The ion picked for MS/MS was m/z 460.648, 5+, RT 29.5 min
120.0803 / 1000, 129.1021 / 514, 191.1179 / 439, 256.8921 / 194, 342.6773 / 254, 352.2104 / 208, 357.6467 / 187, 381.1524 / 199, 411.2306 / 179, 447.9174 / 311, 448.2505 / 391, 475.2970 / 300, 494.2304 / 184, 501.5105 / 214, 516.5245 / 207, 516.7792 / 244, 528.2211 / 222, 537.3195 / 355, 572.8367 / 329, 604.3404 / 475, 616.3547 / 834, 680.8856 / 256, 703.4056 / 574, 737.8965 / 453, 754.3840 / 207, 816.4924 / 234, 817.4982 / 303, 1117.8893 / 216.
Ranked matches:
#1 AFDHQLLDQSAEKIVETAKR, probability 90%
PTMs: none
Share of listed intensity explained: 59%
Bonds covered: 8 of 19
Taxon: Eubacterium maltosivorans
Residues whose order the peaks leave open: A1-L7, D8-Q9, E12-K13, T17-R20
Fragment assignments: y4 at 475.30 | y5 at 604.34 | y6 at 703.41 | y6²⁺ at 352.21 | y7 at 816.49 | y9²⁺ at 537.32 | y10²⁺ at 572.84 | y11²⁺ at 616.35 | y13²⁺ at 737.90 | a2 at 191.12 | int. DHQ at 381.15 | int. FDHQ at 528.22 | imm F at 120.08

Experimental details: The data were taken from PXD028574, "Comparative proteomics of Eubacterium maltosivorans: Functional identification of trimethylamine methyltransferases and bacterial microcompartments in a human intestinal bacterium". The origin of the sample is Eubacterium maltosivorans. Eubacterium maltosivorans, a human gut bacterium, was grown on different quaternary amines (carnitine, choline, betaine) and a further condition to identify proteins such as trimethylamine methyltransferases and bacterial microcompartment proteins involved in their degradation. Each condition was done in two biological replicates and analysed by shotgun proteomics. Experimental condition: material: cells; medium: basal medium with 2.5 g/L peptone and 2.5 g/L yeast extract; treatment: carnitine; dose: 20 mM; time: late exponential phase. The digest was prepared with trypsin. For these measurements the instrument was Orbitrap Exploris 480 and fragmentation was done by HCD.